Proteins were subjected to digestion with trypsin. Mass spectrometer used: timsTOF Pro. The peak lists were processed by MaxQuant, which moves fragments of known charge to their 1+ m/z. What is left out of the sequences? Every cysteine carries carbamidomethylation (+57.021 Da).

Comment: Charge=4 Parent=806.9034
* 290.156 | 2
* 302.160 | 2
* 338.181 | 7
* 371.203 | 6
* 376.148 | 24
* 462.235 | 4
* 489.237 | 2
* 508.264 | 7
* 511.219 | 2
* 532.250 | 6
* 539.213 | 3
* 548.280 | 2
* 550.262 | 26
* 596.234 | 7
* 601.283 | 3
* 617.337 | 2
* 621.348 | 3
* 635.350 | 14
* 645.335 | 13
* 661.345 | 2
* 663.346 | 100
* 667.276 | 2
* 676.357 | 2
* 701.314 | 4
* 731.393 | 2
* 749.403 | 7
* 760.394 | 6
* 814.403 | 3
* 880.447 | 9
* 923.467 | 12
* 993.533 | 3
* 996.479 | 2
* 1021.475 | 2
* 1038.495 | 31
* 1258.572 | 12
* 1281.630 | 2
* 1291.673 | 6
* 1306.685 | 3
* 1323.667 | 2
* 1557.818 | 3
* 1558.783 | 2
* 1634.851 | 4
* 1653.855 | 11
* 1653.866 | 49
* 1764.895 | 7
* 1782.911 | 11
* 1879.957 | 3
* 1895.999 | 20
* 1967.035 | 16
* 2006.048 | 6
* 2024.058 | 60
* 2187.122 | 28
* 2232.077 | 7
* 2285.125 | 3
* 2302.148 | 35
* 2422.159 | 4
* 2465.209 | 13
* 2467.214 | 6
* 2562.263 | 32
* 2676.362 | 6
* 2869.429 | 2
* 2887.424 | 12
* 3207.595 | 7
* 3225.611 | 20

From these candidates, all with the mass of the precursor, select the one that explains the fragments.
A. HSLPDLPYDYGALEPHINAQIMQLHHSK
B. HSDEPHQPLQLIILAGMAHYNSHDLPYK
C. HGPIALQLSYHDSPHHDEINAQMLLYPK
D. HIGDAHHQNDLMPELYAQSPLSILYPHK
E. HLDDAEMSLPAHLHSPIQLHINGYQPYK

(A)
Counting the matched b and y ions gives 28 for A, 1 for B, 0 for C, 0 for D and 0 for E.

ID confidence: 99%
Marked peaks:
m/z 338.181: b3
m/z 371.203: y3
m/z 462.235: b8^2
m/z 489.237: DLPY internal
m/z 508.264: y4
m/z 532.250: b5-H2O
m/z 539.213: PYDY internal
m/z 550.262: b5
m/z 596.234: PYDYG internal
m/z 601.283: b10^2
m/z 621.348: y5
m/z 635.350: a6
m/z 645.335: b6-H2O
m/z 661.345: PHINAQ internal
m/z 663.346: b6
m/z 667.276: PYDYGA internal
m/z 701.314: PDLPYD internal
m/z 731.393: y6-H2O
m/z 749.403: y6
m/z 760.394: b7
m/z 880.447: y7
m/z 923.467: b8
m/z 993.533: y8
m/z 1038.495: b9
m/z 1258.572: b11
m/z 1281.630: y22^2
m/z 1306.685: y11
m/z 1653.866: y14
m/z 1764.895: y15-H2O
m/z 1782.911: y15
m/z 1895.999: y16
m/z 1967.035: y17
m/z 2006.048: y18-H2O
m/z 2024.058: y18
m/z 2187.122: y19
m/z 2232.077: b20
m/z 2285.125: y20-NH3
m/z 2302.148: y20
m/z 2465.209: y21
m/z 2562.263: y22
m/z 2869.429: y25-H2O
m/z 2887.424: y25